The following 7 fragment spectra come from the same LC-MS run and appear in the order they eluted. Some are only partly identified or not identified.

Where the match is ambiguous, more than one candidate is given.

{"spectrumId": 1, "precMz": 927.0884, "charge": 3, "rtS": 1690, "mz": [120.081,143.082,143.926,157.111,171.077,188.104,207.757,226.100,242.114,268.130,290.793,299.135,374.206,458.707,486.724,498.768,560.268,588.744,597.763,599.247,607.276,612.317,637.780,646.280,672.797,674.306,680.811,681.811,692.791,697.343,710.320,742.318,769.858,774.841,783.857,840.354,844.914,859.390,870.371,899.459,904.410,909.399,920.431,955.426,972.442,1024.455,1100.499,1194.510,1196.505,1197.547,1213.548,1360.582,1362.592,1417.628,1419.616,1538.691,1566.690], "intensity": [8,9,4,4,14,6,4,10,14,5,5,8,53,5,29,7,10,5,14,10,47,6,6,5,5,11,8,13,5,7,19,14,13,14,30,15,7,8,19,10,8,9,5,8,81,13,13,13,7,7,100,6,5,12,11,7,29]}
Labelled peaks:
y4	374.206
y6	560.268
y7	674.306
y9	859.390
y10	972.442
y10²⁺	486.724
y12	1100.499
y13	1213.548
y13²⁺	607.276
y14²⁺	680.811
y15	1417.628
y21²⁺	955.426
b8	742.318
b9	870.371
b11	1024.455
b13	1194.510
b13²⁺	597.763
b14²⁺	646.280
b15	1362.592
b15²⁺	681.811
b16	1419.616
b16²⁺	710.320
b17	1566.690
b17²⁺	783.857
b20²⁺	904.410
y13-NH3	1196.505
b10-H2O	909.399
b13-H2O²⁺	588.744
b14-NH3²⁺	637.780
b15-H2O²⁺	672.797
b17-H2O²⁺	774.841
a17	1538.691
int. GP(+15.99)-CO	143.082
int. GP(+15.99)	171.077
int. P(+15.99)GA	242.114
int. GPP(+15.99)	268.130
int. P(+15.99)GQ	299.135
int. P(+15.99)GQNGE	599.247
immonium F	120.081
Best hit: GGP(+15.99)GDRGEQGPP(+15.99)GPAGFP(+15.99)GAP(+15.99)GQNGEP(+15.99)GGK (confidence 35%)

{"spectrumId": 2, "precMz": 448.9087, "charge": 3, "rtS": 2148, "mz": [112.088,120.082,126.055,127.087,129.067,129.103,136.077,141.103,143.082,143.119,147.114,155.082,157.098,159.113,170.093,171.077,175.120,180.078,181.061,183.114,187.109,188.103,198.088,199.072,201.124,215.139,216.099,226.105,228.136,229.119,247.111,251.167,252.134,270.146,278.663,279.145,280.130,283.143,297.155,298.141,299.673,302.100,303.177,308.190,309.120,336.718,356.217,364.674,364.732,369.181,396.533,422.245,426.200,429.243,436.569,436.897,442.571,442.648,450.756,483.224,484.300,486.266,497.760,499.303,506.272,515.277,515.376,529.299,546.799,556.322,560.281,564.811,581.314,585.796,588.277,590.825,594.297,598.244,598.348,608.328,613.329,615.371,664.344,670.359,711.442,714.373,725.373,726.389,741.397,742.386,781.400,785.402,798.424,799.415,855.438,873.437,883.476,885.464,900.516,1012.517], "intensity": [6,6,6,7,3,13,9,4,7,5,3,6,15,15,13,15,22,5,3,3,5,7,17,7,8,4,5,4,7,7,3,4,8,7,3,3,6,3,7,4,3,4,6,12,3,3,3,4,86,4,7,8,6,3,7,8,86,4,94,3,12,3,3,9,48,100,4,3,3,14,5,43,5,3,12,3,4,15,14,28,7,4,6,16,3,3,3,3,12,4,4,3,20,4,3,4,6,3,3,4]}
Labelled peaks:
y1	175.120
y4²⁺	251.167
y5	615.371
y5²⁺	308.190
y6²⁺	364.732
y7²⁺	422.245
y8²⁺	450.756
y9²⁺	515.277
y10²⁺	564.811
y11²⁺	608.328
b2	216.099
y4-NH3	484.300
y5-NH3	598.348
y5-NH3²⁺	299.673
y6-NH3²⁺	356.217
y8-NH3	883.476
y9-NH3	1012.517
y9-H2O²⁺	506.272
b2-H2O	198.088
b2-NH3	199.072
b3-H2O	297.155
b3-NH3	298.141
b4-H2O	426.200
b5-H2O	483.224
b6-H2O	598.244
a2	188.103
p-H2O³⁺	442.571
int. SV-CO	159.113
int. SV	187.109
int. VE-CO	201.124
int. IN	228.136
int. VE	229.119
int. EGD	302.100
immonium R-NH3	112.088
Best hit: QSVEGDINGLRR isolated at M+1 (confidence 99%)
Mods: none
Intensity explained: 65%
Backbone bonds with an ion: 9 of 11
Protein: Keratin, type I cytoskeletal 19-like (LOC110074850, A0ABM5GRU0)

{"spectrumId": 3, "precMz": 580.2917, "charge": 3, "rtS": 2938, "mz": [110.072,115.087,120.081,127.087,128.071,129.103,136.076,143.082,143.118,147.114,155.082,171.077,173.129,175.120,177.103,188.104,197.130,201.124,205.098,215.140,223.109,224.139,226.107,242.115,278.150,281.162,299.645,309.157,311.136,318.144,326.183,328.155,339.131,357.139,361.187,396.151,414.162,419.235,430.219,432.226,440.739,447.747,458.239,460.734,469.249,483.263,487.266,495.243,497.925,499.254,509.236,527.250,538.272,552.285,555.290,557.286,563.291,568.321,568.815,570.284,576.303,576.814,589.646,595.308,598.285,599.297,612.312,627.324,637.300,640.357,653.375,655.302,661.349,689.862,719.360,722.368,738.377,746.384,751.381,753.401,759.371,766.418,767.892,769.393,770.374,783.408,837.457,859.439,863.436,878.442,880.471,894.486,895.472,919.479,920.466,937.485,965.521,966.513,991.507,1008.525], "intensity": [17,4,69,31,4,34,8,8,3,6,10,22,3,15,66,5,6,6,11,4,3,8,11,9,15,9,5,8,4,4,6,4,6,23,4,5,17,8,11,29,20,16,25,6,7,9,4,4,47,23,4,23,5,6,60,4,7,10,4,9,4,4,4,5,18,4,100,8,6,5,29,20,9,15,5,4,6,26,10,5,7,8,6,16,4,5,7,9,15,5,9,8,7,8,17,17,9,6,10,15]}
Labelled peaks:
y1	175.120
y3	361.187
y4	458.239
y5	555.290
y5²⁺	278.150
y6	612.312
y7	783.408
y8	880.471
y8²⁺	440.739
y9	937.485
y9²⁺	469.249
y10	1008.525
y15²⁺	719.360
y16²⁺	767.892
b2	205.098
y5-NH3	538.272
y8-NH3	863.436
y8-NH3²⁺	432.226
y9-H2O	919.479
y9-NH3	920.466
y9-NH3²⁺	460.734
y10-NH3	991.507
y16-NH3²⁺	759.371
a2	177.103
int. PG-CO	127.087
int. PG	155.082
int. PGS	242.115
int. GPPG	309.157
int. GPK(+43.01)	326.183
int. PGSDG	414.162
int. PGSDGI	527.250
immonium F	120.081
Best hit: GFPGSDGIAGPK(+43.01)GPPGER (confidence 90%)
Mods: carbamylation on K12
Intensity explained: 50%
Backbone bonds with an ion: 11 of 17
Protein: Collagen type I alpha 1 chain (COL1A1, G1KDW3)

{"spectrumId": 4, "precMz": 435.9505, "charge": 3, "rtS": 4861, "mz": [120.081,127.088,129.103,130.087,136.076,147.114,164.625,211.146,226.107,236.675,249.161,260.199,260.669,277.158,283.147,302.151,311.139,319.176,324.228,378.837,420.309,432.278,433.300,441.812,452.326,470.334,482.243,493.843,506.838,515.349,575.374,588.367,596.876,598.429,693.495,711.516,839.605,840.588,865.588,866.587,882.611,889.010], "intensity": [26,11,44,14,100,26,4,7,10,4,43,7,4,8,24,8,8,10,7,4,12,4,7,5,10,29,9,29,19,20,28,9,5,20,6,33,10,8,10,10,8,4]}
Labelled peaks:
y1	147.114
y2	260.199
y4	470.334
y5	598.429
y6	711.516
y7	882.611
y7²⁺	441.812
y8²⁺	515.349
y9²⁺	596.876
b2	277.158
y1-H2O	129.103
y1-NH3	130.087
y4-H2O	452.326
y7-NH3	865.588
y7-NH3²⁺	433.300
y8-NH3²⁺	506.838
y9-NH3²⁺	588.367
a2	249.161
int. PL	211.146
int. YF-CO	283.147
int. YF	311.139
int. FK(+43.01)	319.176
int. PLL	324.228
int. YFK(+43.01)	482.243
immonium F	120.081
immonium Y	136.076
y7-NH3 M+1	866.587
Best hit: LYFK(+43.01)IKPLLK (confidence 75%) or (+43.01)-LYFKIKPLLK (confidence 15%)
The site of the modification is ambiguous.

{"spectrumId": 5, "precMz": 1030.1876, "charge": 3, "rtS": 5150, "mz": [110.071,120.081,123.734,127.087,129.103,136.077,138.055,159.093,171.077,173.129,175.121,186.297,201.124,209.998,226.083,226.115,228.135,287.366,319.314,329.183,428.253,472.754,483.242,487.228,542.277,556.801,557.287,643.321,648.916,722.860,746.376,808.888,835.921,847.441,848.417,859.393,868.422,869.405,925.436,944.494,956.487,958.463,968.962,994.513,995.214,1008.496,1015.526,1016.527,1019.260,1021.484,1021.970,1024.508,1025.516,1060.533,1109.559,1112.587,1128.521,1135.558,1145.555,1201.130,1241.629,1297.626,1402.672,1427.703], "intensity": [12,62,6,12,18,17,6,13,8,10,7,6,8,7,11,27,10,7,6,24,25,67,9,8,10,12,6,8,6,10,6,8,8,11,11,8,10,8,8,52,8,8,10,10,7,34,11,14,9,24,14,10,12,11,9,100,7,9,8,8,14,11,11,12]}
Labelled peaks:
y1	175.121
y7	847.441
y8	944.494
y8²⁺	472.754
y9	1015.526
y10	1112.587
y10²⁺	556.801
y11	1241.629
y12	1427.703
b2	201.124
b3	329.183
b4	428.253
a2	173.129
int. QV	228.135
immonium Y	136.077
immonium W	159.093
y9 M+1	1016.527
Best hit: SIQVYNPTTNSLNVQWEPAPGPVQQYR isolated at M+2 (confidence 55%) or SIQVYNPTTNSLN(+0.98)VQWEPAPGPVQQYR isolated at M+1 (confidence 10%) or SIQVYNPTTN(+0.98)SLNVQWEPAPGPVQQYR isolated at M+1 (confidence 10%) or SIQVYN(+0.98)PTTNSLNVQWEPAPGPVQQYR isolated at M+1 (confidence 10%)
Either deamidation, or the instrument picked a heavier isotope.

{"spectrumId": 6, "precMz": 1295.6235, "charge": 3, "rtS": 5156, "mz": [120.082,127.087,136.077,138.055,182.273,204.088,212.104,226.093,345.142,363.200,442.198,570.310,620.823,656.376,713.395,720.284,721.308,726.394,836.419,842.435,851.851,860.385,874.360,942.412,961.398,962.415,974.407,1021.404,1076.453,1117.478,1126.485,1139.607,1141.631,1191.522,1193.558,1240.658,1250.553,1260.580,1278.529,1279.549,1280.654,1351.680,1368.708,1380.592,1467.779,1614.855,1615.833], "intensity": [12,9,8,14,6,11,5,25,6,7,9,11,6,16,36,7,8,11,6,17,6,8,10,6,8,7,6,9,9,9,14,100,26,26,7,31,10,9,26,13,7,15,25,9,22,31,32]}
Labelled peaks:
y3	363.200
y6	656.376
y7	713.395
y8	842.435
y11	1139.607
y11²⁺	570.310
y12	1240.658
y12²⁺	620.823
y13	1368.708
y14	1467.779
y15	1614.855
b9	1021.404
b11	1191.522
b12	1278.529
b16²⁺	860.385
y13-NH3	1351.680
b16-NH3²⁺	851.851
b20-H2O²⁺	1076.453
b21-NH3²⁺	1126.485
a12	1250.553
int. DTQ	345.142
int. PDTQYD	720.284
immonium F	120.082
immonium Y	136.077
Best hit: GTETSHC(+57.02)FTGLSPDTQYDATVFVQTPSLEGPPVSTR isolated at M+2 (confidence 90%)
Mods: carbamidomethylation on C7
Intensity explained: 64%
Backbone bonds with an ion: 13 of 35
Protein: Collagen alpha-1(XII) chain isoform X1 (COL12A1, A0ABM5GDJ7)

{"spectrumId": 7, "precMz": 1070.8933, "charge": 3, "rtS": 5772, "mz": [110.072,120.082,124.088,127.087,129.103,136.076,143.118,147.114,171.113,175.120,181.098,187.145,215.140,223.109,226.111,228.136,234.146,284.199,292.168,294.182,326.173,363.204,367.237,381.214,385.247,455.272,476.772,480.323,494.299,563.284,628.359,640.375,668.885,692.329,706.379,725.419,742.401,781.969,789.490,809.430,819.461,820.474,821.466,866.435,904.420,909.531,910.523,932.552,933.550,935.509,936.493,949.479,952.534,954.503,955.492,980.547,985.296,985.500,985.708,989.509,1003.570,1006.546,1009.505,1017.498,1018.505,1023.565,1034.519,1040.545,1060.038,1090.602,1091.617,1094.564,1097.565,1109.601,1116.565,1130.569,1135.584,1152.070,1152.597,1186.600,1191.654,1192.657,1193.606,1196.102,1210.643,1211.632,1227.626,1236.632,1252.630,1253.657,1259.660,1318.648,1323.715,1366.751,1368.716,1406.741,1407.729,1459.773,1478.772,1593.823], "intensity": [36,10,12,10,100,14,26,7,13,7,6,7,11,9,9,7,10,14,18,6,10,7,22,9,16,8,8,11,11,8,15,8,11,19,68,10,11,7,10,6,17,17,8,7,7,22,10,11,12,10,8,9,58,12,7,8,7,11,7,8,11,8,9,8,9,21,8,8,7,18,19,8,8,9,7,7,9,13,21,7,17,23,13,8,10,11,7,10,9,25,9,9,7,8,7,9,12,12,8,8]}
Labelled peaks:
y1	147.114
y2	234.146
y3	381.214
y4	494.299
y6	706.379
y7	819.461
y8	932.552
y9	1003.570
y10	1090.602
y11	1191.654
y13	1406.741
b2	292.168
b3	363.204
b5	563.284
b6	692.329
b8	904.420
b9	1017.498
y1-H2O	129.103
y14-H2O	1459.773
b22-NH3²⁺	1186.600
b27-H2O²⁺	1478.772
int. PDI	326.173
int. SALL	385.247
immonium F	120.082
immonium Y	136.076
y8 M+1	933.550
b9 M+1	1018.505
y11 M+1	1192.657
Best hit: YKAAEEPDIKELEVDASQTSALLPDLFSK isolated at M+3 (confidence 85%) or YKAAEEPDIKELEVDASQ(+0.98)TSALLPDLFSK isolated at M+2 (confidence 10%)
Either deamidation, or the instrument picked a heavier isotope.
Mods: none
Intensity explained: 37%
Backbone bonds with an ion: 17 of 28
Protein: Collagen alpha-1(XII) chain isoform X1 (COL12A1, A0ABM5GDJ7)

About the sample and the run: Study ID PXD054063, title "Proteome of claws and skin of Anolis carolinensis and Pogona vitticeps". Organisms in this study: Anolis carolinensis and Pogona vitticeps. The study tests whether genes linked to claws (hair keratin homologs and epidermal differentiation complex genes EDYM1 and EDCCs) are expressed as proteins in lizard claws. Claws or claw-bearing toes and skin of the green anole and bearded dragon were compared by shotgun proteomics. Tissue lysed in urea/thiourea/CHAPSO/DTT at 70 °C, homogenized, reduced, alkylated, SP3 bead cleanup, trypsin/LysC digestion, SPE; nano-LC Ultimate 3000 with Orbitrap Exploris 480 and FAIMS. Conditions of this sample: material: back skin. Peptides were produced with trypsin as the protease. These are HCD spectra acquired on Orbitrap Exploris 480.